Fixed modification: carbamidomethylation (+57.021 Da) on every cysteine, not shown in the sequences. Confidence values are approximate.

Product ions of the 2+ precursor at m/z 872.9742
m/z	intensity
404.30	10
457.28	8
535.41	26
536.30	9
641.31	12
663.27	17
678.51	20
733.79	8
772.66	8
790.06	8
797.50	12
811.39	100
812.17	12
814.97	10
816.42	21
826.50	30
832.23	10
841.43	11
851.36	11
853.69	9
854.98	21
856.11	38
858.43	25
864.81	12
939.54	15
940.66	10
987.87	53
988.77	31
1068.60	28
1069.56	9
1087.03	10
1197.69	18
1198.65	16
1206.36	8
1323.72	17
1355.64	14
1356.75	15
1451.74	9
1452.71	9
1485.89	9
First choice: IFESAEELYKLQFK
Conf.: 0.99
Next best: none
Molecular formula: C83H125N17O24; Theoretical neutral mass: 1743.9083 Da
Fragment annotation:
404.30: y3-H2O
535.41: y4
536.30: y4 13C
678.51: y11++
816.42: y13++
826.50: y6
939.54: y7
940.66: y7 13C
1068.60: y8
1069.56: y8 13C
1197.69: y9
1198.65: y9 13C
1323.72: b11
1355.64: y11
1451.74: b12
1452.71: b12 13C

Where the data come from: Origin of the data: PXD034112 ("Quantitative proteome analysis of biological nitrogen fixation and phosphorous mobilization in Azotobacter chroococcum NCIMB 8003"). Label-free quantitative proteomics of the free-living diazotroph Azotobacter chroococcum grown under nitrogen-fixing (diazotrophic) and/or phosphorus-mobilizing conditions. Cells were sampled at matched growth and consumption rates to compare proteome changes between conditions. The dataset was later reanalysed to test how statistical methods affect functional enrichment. Conditions of this sample: organism: Azotobacter chroococcum; strain: NCIMB 8003; material: cells. The proteins underwent trypsin digestion. Recorded with CID fragmentation (instrument: Orbitrap Fusion). MS2 resolution: low (0.5 m/z tolerance).